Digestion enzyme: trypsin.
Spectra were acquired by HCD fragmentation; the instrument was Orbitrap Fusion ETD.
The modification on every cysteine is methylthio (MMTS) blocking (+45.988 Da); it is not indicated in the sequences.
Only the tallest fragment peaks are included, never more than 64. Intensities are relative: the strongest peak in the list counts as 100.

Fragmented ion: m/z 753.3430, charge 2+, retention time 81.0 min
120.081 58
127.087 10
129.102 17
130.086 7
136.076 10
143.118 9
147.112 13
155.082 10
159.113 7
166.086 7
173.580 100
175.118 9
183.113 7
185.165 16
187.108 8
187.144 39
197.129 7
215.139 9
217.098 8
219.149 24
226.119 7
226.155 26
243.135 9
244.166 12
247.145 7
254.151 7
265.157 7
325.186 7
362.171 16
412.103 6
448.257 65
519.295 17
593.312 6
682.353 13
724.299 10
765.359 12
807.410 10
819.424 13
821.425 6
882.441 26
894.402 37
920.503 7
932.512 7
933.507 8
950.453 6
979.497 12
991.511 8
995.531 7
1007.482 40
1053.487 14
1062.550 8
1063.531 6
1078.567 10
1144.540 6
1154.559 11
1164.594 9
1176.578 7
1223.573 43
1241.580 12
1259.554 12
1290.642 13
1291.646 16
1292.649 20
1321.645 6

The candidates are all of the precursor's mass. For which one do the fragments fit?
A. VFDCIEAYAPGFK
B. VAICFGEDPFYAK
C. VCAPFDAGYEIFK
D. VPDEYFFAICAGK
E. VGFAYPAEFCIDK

VFDCIEAYAPGFK, listed as A.

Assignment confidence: very strong
Fragment ions: imm. F at 120.081; y1-H2O at 129.102; y1-NH3 at 130.086; imm. Y at 136.076; y1 at 147.112; a2 at 219.149; int(APG) at 226.119; b2 at 247.145; b3 at 362.171; int(FDC) at 412.103; y4 at 448.257; y5 at 519.295; y6 at 682.353; y8 at 882.441; y9 at 995.531; y11 at 1259.554